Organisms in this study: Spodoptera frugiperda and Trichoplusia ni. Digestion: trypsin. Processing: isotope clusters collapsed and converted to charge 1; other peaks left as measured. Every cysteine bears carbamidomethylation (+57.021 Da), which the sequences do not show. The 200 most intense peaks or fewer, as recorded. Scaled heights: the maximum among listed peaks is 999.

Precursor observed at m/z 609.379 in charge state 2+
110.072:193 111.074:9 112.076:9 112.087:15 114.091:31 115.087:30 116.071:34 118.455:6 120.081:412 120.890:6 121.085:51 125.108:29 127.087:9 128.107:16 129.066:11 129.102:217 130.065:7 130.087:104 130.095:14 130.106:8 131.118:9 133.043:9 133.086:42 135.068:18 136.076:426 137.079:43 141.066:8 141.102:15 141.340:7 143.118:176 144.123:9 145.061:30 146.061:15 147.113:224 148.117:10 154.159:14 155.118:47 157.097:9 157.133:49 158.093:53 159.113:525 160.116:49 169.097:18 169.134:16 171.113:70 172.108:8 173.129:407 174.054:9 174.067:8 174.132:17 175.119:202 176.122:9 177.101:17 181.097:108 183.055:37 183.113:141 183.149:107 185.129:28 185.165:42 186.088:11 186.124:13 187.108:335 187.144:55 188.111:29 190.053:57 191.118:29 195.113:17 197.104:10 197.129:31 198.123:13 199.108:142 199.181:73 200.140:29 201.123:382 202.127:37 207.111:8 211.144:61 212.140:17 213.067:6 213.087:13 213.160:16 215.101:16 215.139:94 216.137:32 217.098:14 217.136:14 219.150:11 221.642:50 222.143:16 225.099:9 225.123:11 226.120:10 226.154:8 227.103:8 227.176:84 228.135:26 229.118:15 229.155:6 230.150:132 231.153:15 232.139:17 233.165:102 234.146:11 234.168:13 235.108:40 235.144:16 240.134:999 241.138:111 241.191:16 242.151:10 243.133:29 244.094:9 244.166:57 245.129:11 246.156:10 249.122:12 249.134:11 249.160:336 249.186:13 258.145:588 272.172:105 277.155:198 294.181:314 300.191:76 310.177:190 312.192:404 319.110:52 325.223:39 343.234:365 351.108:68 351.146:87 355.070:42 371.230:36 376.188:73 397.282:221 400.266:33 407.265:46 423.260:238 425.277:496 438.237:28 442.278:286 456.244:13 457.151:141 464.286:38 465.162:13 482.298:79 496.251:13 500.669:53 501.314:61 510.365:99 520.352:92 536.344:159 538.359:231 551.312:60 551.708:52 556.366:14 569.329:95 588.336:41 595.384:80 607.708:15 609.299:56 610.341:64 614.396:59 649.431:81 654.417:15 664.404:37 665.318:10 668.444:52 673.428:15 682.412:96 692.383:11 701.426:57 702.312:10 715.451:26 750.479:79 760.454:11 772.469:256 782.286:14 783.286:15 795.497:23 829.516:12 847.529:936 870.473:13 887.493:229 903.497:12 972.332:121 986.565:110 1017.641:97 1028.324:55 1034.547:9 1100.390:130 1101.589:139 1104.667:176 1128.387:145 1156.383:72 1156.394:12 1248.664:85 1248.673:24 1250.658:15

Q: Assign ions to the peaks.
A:
147.113  y1
310.177  y2
423.260  y3
536.344  y4
649.431  y5
750.479  y6
847.529  y7
1017.641  y9
1104.667  y10
201.123  b2
258.145  b3
371.230  b4
569.329  b6
682.412  b7
795.497  b8
129.102  y1-H2O
130.087  y1-NH3
829.516  y7-H2O
183.113  b2-H2O
240.134  b3-H2O
664.404  b7-H2O
173.129  a2
230.150  a3
343.234  a4
654.417  a7
294.181  internal LPT-H2O
312.192  internal LPT
425.277  internal LPTL
538.359  internal PTLIL
701.426  internal PTLILY
136.076  immonium Y
137.079  immonium Y M+1
148.117  y1 M+1
174.132  a2 M+1
202.127  b2 M+1
231.153  a3 M+1
241.138  b3-H2O M+1

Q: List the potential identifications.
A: ISGLPTLILYK, 99%